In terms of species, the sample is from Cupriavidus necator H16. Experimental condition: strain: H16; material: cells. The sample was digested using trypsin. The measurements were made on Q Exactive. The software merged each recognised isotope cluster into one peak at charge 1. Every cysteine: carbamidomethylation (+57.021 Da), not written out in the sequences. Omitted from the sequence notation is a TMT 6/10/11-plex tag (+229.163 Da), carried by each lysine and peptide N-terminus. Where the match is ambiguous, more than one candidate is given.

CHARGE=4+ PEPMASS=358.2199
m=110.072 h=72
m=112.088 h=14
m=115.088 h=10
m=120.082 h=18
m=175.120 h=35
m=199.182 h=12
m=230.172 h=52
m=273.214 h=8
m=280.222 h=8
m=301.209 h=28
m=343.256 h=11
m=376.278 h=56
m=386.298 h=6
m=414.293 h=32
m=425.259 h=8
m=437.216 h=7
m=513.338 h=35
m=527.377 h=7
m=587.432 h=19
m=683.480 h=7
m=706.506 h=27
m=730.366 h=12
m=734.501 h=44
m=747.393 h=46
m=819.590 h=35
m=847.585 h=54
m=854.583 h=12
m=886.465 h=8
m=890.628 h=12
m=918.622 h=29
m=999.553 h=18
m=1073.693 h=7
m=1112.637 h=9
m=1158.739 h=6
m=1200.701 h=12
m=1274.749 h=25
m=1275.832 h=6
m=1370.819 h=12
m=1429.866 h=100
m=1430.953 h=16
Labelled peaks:
m/z 175.120: y1 +R
m/z 437.216: y3 +FD
m/z 747.393: y6 +PGR
m/z 301.209: b1 +A
m/z 414.293: b2 +L
m/z 527.377: b3 +L
m/z 683.480: b4 +R
m/z 730.366: y6-NH3
m/z 886.465: y7-NH3
m/z 999.553: y8-NH3
m/z 1112.637: y9-NH3
m/z 273.214: a1
m/z 386.298: a2
m/z 1429.866: parent
m/z 112.088: immonium R-NH3
m/z 120.082: immonium F
m/z 230.172: cleaved tag
Interpretation: ALLRPGRFDR
Reliability: 99%
Chemical formula: C61[13C]4H109N20[15N]O15
Explained intensity: 44%
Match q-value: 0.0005
Species: Cupriavidus necator
Precursor neutral mass: 1428.850 Da
Order not shown by the fragments: P5-R7, F8-D9